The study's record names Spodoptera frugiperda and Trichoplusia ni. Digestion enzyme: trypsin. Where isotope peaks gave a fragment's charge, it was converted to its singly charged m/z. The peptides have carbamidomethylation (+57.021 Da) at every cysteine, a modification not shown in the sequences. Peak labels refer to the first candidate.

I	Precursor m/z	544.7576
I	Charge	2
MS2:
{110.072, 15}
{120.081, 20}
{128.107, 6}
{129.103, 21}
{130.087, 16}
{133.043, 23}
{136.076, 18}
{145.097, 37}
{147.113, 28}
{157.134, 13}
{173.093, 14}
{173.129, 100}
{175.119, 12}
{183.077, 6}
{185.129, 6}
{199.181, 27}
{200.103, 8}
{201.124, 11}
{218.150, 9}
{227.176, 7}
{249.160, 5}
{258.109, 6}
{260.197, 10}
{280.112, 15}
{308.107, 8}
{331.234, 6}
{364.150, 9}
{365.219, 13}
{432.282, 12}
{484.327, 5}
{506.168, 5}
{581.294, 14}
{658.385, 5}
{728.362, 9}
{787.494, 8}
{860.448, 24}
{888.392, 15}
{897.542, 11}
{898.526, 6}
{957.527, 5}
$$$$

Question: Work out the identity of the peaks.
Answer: y_1 147.113, y_2 218.150, y_3 365.219, y_5 581.294, y_6 728.362, y_7 888.392, b_2 201.124, y_1-H2O 129.103, y_1-NH3 130.087, a_2 173.129, int. FSE 364.150, imm F 120.081, imm C(cam) 133.043

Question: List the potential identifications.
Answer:
  SICFSEFAK [99%]

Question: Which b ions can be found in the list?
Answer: b2.

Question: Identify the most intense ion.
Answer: The signal at m/z 173.129 is annotated a_2: the first 2 residues (SI), charge 1+, minus CO.